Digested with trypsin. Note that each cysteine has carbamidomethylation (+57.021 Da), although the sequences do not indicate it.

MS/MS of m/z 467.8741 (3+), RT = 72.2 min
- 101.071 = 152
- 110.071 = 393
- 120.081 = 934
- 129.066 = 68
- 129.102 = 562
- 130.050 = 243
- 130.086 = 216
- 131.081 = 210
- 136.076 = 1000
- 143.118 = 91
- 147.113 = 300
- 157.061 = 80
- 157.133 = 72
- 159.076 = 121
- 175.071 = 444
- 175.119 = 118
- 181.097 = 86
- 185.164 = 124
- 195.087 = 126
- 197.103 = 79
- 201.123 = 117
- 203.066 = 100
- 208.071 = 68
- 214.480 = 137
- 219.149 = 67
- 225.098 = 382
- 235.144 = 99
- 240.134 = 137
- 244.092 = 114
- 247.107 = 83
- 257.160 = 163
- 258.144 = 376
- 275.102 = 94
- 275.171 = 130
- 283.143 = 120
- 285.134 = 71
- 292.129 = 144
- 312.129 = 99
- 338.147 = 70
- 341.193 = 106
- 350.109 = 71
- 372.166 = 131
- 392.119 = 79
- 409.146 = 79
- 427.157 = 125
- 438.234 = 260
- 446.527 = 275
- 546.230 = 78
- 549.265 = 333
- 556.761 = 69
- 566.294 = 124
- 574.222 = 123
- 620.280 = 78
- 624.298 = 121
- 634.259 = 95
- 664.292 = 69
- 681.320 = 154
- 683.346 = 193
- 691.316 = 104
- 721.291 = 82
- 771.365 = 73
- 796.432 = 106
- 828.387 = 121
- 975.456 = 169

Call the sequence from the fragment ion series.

Precursor at m/z 467.8741 and 3+, hence neutral mass 1400.600 Da.

The y ions, taken from the C-terminus, build up from water plus a proton (19.018):
y1 147.113: +128.095 = K
y2 275.171: +128.058 = Q
y3 438.234: +163.063 = Y
y4 566.294: +128.060 = Q
y5 681.320: +115.026 = D
y6 828.387: +147.067 = F
y7 975.456: +147.069 = F
Taking the last y ion from MH+ leaves 426.15 = an unread stretch

b ladder (N-terminus first), start = proton (1.007):
b2 203.066: +202.059 = a mass that would fit A + M, or D + S
b4 427.157: +224.091 = a mass that would fit H + S
b5 574.222: +147.065 = F
b6 721.291: +147.069 = F

Sequence with mass gaps: (202.059 Da)(224.091 Da)FFDQYQK.

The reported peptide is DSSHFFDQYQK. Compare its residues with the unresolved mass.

The gap of 202.059 is DS, calculated 202.059.
The gap of 224.091 is SH, calculated 224.091.
Total: 1400.600 Da calculated, 1400.600 Da from the precursor.

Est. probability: 0.99
Peak labels:
mz,ion
136.076,imm. Y
120.081,imm. F
129.102,y1-H2O
175.071,a2
110.071,imm. H
225.098,int(SH)
258.144,y2-NH3
549.265,y4-NH3
147.113,y1
438.234,y3
130.086,y1-NH3
975.456,y7
257.160,y2-H2O
681.320,y5
101.071,imm. Q
292.129,int(QY)
372.166,int(SHF)
275.171,y2
427.157,b4
566.294,y4
574.222,b5
828.387,y6
244.092,int(DQ)
203.066,b2
312.129,int(SSH)
721.291,b6
197.103,int(SH-CO)
409.146,b4-H2O
546.230,a5
285.134,int(HF)
556.761,y8^2
664.292,y5-NH3